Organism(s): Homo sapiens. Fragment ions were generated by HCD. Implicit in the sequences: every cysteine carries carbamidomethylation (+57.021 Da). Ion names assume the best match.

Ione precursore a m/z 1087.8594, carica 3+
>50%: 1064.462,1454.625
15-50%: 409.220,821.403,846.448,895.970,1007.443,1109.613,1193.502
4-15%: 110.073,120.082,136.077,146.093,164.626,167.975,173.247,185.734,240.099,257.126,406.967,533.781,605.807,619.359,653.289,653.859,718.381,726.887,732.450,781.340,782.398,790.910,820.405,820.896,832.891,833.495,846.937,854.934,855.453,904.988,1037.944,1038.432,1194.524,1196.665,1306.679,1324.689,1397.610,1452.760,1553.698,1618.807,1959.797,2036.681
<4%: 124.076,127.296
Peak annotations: 653.29 [y5], 781.34 [y6 +Q], 1007.44 [y8 +PE], 1064.46 [y9 +G], 1193.50 [y10 +E], 1397.61 [y12 +GF], 1454.63 [y13 +G], 1553.70 [y14 +V], 409.22 [b4], 619.36 [b6 +PL], 732.45 [b7 +L], 833.50 [b8 +T], 1109.61 [b10 +FE], 1196.67 [b11 +S], 1324.69 [b12 +Q], 1452.76 [b13 +Q], 726.89 [b13²⁺], 790.91 [b14²⁺ +Q], 854.93 [b15²⁺ +Q], 1306.68 [b12-H2O], 653.86 [b12-H2O²⁺], 718.38 [b13-NH3²⁺], 782.40 [b14-NH3²⁺], 895.97 [b16-NH3²⁺], 257.13 [internal QQ], 110.07 [immonium H], 120.08 [immonium F]
Best hit: SALHPLLTFESQQQQVGGFEGPEQDEFDK
Confidence in the match: very strong, 99%
Alternative assignments: -
Calculated monoisotopic mass: 3260.5262 Da
Protein: Homologous recombination OB-fold protein (HROB, Q8N3J3)
Taxon: Homo sapiens
Observed mass: 3260.556 Da
Residues whose order the peaks leave open: S1-H4, P5-L6, F9-E10, G18-F19, P22-E23, D25-K29